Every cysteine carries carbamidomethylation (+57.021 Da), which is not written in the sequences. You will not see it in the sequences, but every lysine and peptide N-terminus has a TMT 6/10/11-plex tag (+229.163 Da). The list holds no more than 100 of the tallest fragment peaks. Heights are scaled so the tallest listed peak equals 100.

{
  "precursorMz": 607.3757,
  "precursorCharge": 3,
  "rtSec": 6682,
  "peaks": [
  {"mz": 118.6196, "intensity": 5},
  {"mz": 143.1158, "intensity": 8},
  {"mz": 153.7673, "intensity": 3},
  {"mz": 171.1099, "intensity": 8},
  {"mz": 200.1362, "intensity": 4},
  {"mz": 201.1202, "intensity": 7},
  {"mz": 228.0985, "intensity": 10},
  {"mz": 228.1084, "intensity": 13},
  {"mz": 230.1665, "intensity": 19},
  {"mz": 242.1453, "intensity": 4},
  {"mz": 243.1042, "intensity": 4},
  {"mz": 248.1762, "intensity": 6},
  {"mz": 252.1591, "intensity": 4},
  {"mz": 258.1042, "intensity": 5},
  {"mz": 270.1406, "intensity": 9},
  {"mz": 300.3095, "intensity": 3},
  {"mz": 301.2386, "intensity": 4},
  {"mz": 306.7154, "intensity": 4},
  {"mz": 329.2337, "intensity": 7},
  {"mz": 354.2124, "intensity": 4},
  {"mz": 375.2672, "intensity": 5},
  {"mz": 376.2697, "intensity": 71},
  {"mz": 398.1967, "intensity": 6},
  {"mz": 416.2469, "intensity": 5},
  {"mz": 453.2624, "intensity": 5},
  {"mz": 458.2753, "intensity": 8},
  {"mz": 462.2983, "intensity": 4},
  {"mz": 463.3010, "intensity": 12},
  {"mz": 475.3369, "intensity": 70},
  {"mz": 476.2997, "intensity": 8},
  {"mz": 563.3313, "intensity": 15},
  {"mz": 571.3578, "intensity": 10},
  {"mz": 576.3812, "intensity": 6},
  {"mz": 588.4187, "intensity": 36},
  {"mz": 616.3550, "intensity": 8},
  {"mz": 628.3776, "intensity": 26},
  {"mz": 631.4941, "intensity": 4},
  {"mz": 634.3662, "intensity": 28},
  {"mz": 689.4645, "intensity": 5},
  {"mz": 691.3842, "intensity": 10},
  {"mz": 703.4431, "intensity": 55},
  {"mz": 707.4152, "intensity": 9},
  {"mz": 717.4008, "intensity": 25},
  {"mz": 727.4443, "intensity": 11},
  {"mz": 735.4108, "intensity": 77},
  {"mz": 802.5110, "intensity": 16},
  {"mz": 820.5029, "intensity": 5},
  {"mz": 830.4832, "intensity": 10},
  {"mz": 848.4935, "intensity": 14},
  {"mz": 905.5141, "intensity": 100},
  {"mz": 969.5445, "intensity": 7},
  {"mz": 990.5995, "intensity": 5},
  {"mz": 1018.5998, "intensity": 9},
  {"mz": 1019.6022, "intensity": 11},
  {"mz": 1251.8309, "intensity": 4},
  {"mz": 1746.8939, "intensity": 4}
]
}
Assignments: int. LG-CO 143.1158; int. LG 171.1099; tag ion 230.1665; a1 301.2386; b1 329.2337; y1 376.2697; y2 475.3369; b2 476.2997; b3 563.3313; y3 588.4187; b4-H2O 616.3550; b4 634.3662; y4 703.4431; a5 707.4152; b5-H2O 717.4008; b5 735.4108; y5 802.5110; a6 820.5029; b6-H2O 830.4832; b6 848.4935; b7 905.5141; a8 990.5995; b8 1018.5998; b8 13C 1019.6022
Candidate peptides:
- VFSATLGLVDIVK (prob. 99%)
PTMs: only the fixed ones; Molecular formula: C80[13C]8H148N16[15N]2O22; Monoisotopic mass: 1819.1225 Da; Bonds covered: 12 of 12; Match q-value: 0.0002; From protein: Poly [ADP-ribose] polymerase 1 (Parp1, P11103); Location: 551-563; Taxon: Mus musculus; Order not fixed by the main ion series: none

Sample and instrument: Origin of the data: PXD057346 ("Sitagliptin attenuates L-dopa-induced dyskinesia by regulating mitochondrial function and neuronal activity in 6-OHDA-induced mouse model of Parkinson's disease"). In terms of species, the sample is from Mus musculus. Sample details: run type: fraction series; material: striatum; mixed conditions: vehicle + L-dopa and sitagliptin + L-dopa; fraction: fraction 05. Proteins were digested with trypsin. Acquisition details: instrument Orbitrap Exploris 240, fragmentation HCD.